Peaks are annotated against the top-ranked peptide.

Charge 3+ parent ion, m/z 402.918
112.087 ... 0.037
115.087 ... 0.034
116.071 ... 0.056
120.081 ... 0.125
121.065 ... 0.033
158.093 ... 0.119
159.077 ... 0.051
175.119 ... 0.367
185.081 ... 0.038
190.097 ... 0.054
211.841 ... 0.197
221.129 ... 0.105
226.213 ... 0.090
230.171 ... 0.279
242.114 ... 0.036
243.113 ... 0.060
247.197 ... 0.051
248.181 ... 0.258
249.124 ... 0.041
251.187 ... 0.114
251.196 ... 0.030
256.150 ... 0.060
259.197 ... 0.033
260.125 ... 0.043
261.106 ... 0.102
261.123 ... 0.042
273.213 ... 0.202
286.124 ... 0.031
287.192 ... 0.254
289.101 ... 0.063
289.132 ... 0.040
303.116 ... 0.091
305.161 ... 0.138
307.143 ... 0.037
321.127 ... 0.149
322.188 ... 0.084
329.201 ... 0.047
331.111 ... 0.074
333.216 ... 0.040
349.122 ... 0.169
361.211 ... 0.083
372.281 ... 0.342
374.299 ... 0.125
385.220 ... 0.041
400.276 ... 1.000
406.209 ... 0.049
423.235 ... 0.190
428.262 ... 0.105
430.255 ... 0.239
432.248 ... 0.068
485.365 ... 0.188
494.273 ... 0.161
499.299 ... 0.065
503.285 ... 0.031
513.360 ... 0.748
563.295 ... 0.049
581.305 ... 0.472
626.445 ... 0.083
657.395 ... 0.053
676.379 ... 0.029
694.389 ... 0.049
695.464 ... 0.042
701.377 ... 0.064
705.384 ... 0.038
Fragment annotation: 112.087 imm. R-NH3; 120.081 imm. F; 158.093 y1-NH3; 159.077 internal SA; 175.119 y1; 221.129 internal TF-CO; 230.171 whole tag; 242.114 internal SAT-H2O; 249.124 internal TF; 259.197 a1; 260.125 internal SAT; 287.192 b1; 305.161 y2-NH3; 322.188 y2; 372.281 a2; 400.276 b2; 406.209 y3-NH3; 423.235 y3; 485.365 a3; 494.273 y4; 513.360 b3; 563.295 y5-H2O; 581.305 y5; 626.445 b4; 676.379 y6-H2O; 694.389 y6; 695.464 b5-H2O
Putative peptide: [TMT6plex]-GLLLSATFR 99%
Modifications: a TMT 6/10/11-plex tag on the N-terminus | Chemical formula: C53[13C]4H96N13[15N]O14 | Bonds covered: 8 of 8 | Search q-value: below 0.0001 | From protein: Phycobilisome rod-core linker polypeptide (Synpcc7942_2030, Q31LK9) | Position in protein: 83-91 | Order not fixed by the main ion series: none

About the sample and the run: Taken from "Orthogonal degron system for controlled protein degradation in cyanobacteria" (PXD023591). Sample from Synechococcus elongatus PCC 7942 = FACHB-805. Recorded for this sample: strain: PCC 7942; method: TMT labelling, nanoLC-MS/MS Q Exactive HF-X, HCD DDA; mixed conditions: uninduced, 2 h induced, 4 h induced degron system (3 replicates each). The enzyme used for digestion was trypsin.